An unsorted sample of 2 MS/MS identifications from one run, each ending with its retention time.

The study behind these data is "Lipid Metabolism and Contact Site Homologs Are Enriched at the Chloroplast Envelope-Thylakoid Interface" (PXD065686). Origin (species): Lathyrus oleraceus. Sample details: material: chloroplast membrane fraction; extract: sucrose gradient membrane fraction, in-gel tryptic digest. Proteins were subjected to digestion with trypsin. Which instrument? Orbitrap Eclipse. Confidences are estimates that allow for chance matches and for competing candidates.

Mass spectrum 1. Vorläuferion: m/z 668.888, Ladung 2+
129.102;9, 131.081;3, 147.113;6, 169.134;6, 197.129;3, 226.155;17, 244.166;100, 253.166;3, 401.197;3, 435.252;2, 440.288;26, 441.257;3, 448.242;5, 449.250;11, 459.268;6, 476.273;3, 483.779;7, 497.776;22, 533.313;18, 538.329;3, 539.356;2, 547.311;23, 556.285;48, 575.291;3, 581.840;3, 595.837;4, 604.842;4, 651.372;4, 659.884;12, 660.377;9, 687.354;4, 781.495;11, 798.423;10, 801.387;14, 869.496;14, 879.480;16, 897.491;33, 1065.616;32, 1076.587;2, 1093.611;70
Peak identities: 129.102: y1-H2O | 147.113: y1 | 169.134: internal-VP-CO | 197.129: internal-VP | 226.155: y2-H2O | 244.166: y2 | 253.166: b2-NH3 | 440.288: y4 | 441.257: b4 | 449.250: b8(2+) | 497.776: b9(2+) | 539.356: y5 | 547.311: b10(2+) | 556.285: b5 | 595.837: b11(2+) | 659.884: parent-H2O(2+) | 660.377: parent-NH3(2+) | 781.495: y7 | 798.423: b7 | 869.496: a8 | 879.480: b8-H2O | 897.491: b8 | 1065.616: a10 | 1076.587: b10-NH3 | 1093.611: b10
Putative IDs:
1. LRGNN(deam)NKVPVPK | 99%
RT: 16.1 min

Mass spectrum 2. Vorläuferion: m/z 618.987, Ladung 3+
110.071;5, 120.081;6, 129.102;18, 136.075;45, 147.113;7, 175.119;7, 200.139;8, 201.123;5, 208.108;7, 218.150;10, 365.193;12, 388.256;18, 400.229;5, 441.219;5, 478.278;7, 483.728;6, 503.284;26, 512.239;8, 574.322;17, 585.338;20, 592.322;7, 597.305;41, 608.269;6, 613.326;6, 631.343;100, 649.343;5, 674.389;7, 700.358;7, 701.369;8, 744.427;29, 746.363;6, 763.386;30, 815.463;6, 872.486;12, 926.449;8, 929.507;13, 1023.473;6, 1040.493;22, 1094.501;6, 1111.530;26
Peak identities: 110.071: immonium H | 129.102: y1-H2O | 136.075: immonium Y | 147.113: y1 | 200.139: a2 | 201.123: y2-NH3 | 218.150: y2 | 365.193: b3 | 388.256: y4 | 478.278: b4 | 483.728: b9-NH3(2+) | 503.284: y5 | 512.239: b10-NH3(2+) | 574.322: y6 | 592.322: b5 | 631.343: y7 | 649.343: b6 | 744.427: y8 | 746.363: b7-NH3 | 763.386: b7 | 815.463: y9 | 872.486: y10 | 926.449: b8 | 929.507: y11 | 1023.473: b10-NH3 | 1040.493: b10 | 1094.501: b11-NH3 | 1111.530: b11
Putative IDs:
1. NIHLNGNYGGALGAN(deam)GLAK | 99%
RT: 60.0 min